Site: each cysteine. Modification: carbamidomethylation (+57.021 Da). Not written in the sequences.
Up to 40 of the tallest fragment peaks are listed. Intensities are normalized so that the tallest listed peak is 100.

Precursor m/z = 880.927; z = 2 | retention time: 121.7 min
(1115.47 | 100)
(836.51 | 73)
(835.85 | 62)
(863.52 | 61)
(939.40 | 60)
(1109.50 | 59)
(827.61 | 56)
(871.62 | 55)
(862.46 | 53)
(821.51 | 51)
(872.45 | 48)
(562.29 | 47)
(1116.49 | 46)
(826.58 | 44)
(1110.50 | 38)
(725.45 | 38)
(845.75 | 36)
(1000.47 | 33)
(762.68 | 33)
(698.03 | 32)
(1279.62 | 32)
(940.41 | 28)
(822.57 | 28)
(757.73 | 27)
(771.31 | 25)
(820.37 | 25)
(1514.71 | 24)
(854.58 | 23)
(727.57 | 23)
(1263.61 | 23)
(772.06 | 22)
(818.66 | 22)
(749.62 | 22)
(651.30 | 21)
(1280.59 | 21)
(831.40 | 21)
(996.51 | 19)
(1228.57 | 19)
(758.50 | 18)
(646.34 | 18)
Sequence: VFGDNIDQFYNLSTK
Confidence: very strong
Modifications: none
Molecular formula: C80H117N19O26
Theoretical neutral mass: 1759.8417 Da
From protein: Chloride channel protein (CGI_10012229, K1RFY1)
Residues: 592-606
Measured neutral mass: 1759.839 Da
Annotation: 562.29 (y5), 646.34 (b6), 725.45 (y6), 757.73 (y13²⁺), 831.40 (y14²⁺), 871.62 (p-H2O²⁺), 872.45 (y7), 1000.47 (y8), 1115.47 (y9), 1116.49 (y9 iso1), 1228.57 (y10), 1514.71 (y13)

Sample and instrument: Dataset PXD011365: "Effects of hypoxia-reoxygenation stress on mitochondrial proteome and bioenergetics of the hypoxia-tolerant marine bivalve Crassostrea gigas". The biological material was derived from Magallana gigas. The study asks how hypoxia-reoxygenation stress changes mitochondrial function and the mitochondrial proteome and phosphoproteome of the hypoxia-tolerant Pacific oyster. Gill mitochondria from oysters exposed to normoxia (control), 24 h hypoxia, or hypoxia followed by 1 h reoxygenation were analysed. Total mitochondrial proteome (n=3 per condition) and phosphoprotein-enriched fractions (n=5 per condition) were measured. Sample conditions: material: gill mitochondria; extract: phosphoprotein-enriched mitochondrial proteins. The sample was digested using trypsin. Peptides were fragmented with CID. Low-resolution MS/MS; allow 0.5 m/z on fragment masses.